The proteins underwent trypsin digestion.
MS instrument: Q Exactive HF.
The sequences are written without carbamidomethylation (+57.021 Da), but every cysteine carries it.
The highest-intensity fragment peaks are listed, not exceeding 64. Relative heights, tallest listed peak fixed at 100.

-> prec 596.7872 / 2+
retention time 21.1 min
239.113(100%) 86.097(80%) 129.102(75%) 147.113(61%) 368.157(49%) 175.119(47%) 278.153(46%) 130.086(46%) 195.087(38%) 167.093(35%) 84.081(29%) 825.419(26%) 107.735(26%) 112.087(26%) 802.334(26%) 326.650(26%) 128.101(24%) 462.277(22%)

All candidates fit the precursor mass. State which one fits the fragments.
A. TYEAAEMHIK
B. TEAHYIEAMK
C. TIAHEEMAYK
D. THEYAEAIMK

Which one? D, THEYAEAIMK. Ion types: b and y; matched: 1 for A, 2 for B, 1 for C and 7 for D.

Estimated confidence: secure
Fragment ions: 147.113 y1 | 278.153 y2 | 462.277 y4 | 825.419 y7 | 239.113 b2 | 368.157 b3 | 802.334 b7 | 129.102 y1-H2O | 130.086 y1-NH3 | 84.081 imm. K-NH3 | 86.097 imm. L/I